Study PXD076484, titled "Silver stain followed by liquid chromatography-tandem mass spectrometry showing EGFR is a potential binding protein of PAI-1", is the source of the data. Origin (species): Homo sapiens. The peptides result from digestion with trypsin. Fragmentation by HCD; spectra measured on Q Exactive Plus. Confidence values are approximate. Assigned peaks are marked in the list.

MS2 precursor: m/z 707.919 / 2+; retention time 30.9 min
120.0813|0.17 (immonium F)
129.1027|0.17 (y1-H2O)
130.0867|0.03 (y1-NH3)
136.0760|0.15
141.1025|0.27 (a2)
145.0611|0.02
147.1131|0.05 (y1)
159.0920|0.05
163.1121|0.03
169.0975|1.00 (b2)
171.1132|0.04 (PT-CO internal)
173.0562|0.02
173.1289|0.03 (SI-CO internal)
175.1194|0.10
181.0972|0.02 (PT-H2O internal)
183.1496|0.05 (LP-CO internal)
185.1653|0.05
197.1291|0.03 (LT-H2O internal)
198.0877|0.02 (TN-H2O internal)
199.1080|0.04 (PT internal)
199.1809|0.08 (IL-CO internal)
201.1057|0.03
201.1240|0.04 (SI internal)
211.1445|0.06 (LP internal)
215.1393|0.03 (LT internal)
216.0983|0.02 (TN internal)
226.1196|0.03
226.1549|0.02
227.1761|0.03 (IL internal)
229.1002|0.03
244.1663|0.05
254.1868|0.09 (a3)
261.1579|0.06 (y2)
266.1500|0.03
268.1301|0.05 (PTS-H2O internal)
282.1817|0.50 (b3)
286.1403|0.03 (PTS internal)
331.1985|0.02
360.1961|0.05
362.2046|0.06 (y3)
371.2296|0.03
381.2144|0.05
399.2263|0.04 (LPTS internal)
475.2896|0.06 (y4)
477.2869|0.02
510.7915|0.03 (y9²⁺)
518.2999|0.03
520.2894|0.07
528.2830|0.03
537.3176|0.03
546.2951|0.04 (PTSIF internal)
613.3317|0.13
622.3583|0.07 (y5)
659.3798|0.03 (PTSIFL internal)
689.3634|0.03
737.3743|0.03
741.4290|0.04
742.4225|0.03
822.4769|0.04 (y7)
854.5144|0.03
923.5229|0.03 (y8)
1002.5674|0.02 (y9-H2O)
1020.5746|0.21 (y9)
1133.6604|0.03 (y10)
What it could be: {"[Delta:H(2)C(2)]-AAILPTSIFLTNK": 0.85}
Calculated mass: 1413.8232 Da
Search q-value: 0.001
Protein's organism: Homo sapiens
Stretches of unproven order: A1-A2, S7-I8